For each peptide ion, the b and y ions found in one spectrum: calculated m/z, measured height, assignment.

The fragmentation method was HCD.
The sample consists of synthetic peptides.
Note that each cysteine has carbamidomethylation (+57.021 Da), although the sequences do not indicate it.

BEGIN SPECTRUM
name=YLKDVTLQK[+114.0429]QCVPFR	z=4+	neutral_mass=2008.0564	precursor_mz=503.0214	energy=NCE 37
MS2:
175.119 (220) y1
210.124 (60) y3++
277.155 (40) b2
322.187 (80) y2
360.700 (10) b6++
405.250 (10) b3
417.242 (10) b7++
419.240 (999) y3
518.309 (60) y4
520.277 (80) b4
524.771 (10) y7++
619.345 (70) b5
678.339 (110) y5
720.393 (90) b6
806.398 (60) y6
833.477 (30) b7
961.535 (30) b8
1048.536 (20) y7
END SPECTRUM

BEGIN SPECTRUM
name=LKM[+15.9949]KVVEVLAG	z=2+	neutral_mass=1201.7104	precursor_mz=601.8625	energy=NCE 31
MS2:
147.076 (410) y2
242.186 (170) b2
260.160 (260) y3
358.230 (30) b6++
359.229 (20) y4
389.222 (40) b3
407.755 (20) y8++
422.752 (150) b7++
472.286 (869) b8++
488.271 (40) y5
517.317 (60) b4
528.828 (999) b9++
545.320 (90) y10++
564.346 (490) b10++
587.340 (20) y6
616.385 (140) b5
715.453 (180) b6
814.503 (30) y8
844.496 (190) b7
943.565 (470) b8
961.539 (80) y9
1056.649 (190) b9
END SPECTRUM

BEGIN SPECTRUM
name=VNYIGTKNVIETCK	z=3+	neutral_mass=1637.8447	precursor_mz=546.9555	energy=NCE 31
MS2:
147.113 (190) y1
214.119 (20) b2
307.143 (310) y2
325.663 (40) y5++
408.191 (509) y3
490.266 (30) b4
496.266 (40) y8++
537.234 (759) y4
546.790 (100) y9++
547.287 (350) b5
575.300 (130) y10++
631.842 (160) y11++
650.318 (999) y5
713.374 (40) y12++
749.386 (230) y6
770.395 (170) y13++
776.430 (40) b7
863.429 (460) y7
890.473 (100) b8
989.541 (50) b9
END SPECTRUM

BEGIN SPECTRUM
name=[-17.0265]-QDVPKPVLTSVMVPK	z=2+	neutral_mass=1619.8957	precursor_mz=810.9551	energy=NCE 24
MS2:
147.113 (60) y1
244.166 (999) y2
343.234 (50) y3
535.818 (50) y10++
551.282 (40) b5
574.322 (80) b11++
639.842 (50) b12++
648.391 (350) y12++
660.375 (20) y6
689.376 (40) b13++
697.926 (170) y13++
747.404 (30) b7
761.423 (50) y7
874.507 (50) y8
1070.628 (480) y10
1147.636 (70) b11
1278.676 (120) b12
1377.745 (360) b13
END SPECTRUM

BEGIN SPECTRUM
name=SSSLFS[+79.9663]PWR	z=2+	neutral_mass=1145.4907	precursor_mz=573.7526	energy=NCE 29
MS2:
175.071 (400) b2
175.119 (360) y1
262.103 (240) b3
361.198 (100) y2
375.187 (100) b4
386.663 (300) y5++
443.205 (100) y6++
458.251 (849) y3
625.249 (430) y4
772.318 (999) y5
885.402 (280) y6
972.434 (549) y7
END SPECTRUM

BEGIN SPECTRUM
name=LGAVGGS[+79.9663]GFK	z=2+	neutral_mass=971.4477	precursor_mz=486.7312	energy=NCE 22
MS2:
147.113 (70) y1
171.113 (460) b2
242.150 (529) b3
341.218 (220) b4
351.203 (40) y3
366.160 (60) y7++
398.240 (20) b5
401.678 (100) y8++
430.189 (30) y9++
455.261 (10) b6
518.201 (20) y4
575.223 (70) y5
632.244 (999) y6
731.312 (400) y7
802.349 (250) y8
859.371 (539) y9
END SPECTRUM

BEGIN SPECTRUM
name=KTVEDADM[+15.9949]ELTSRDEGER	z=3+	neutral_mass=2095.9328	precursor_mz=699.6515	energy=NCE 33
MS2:
175.119 (999) y1
230.150 (448) b2
304.162 (172) y2
329.218 (138) b3
361.183 (517) y3
424.696 (34) y7++
458.261 (103) b4
475.220 (69) y8++
490.226 (999) y4
531.762 (448) y9++
573.288 (138) b5
596.284 (138) y10++
605.253 (138) y5
625.284 (34) b11++
669.801 (551) y11++
727.315 (138) y12++
759.352 (138) b7
762.833 (517) y13++
820.347 (517) y14++
884.868 (620) y15++
934.402 (861) y16++
984.926 (861) y17++
1035.430 (34) b9
END SPECTRUM

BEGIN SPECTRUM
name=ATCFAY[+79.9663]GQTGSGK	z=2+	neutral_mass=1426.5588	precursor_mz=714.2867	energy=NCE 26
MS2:
147.113 (20) y1
173.092 (70) b2
204.134 (70) y2
291.166 (60) y3
333.123 (200) b3
348.188 (130) y4
449.235 (150) y5
474.695 (40) y9++
480.191 (100) b4
548.229 (70) y10++
551.228 (70) b5
577.294 (40) y6
628.244 (999) y11++
634.315 (380) y7
678.768 (160) y12++
794.258 (80) b6
851.279 (10) b7
877.345 (480) y8
948.382 (759) y9
979.338 (20) b8
1080.386 (20) b9
1095.451 (619) y10
1255.481 (90) y11
END SPECTRUM

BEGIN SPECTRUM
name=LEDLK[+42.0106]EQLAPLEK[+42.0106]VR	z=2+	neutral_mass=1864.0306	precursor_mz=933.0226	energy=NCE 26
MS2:
175.119 (50) y1
243.134 (30) b2
274.187 (40) y2
358.161 (140) b3
444.293 (70) y3
471.245 (50) b4
573.336 (50) y4
641.350 (110) b5
686.420 (20) y5
697.904 (30) y11++
754.446 (20) y12++
770.393 (80) b6
783.472 (999) y6
854.509 (659) y7
898.452 (110) b7
967.594 (290) y8
1011.536 (130) b8
1082.573 (120) b9
1095.652 (280) y9
1224.695 (370) y10
1394.800 (120) y11
1622.911 (10) y13
END SPECTRUM

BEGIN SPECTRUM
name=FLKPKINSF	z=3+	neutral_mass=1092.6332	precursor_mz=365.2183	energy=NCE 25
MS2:
166.086 (999) y1
195.131 (10) b3++
253.118 (210) y2
261.160 (290) b2
307.705 (10) b5++
364.247 (40) b6++
389.255 (40) b3
417.248 (60) y7++
421.268 (120) b7++
464.784 (270) b8++
473.790 (70) y8++
608.340 (20) y5
614.402 (30) b5
705.393 (320) y6
727.487 (40) b6
END SPECTRUM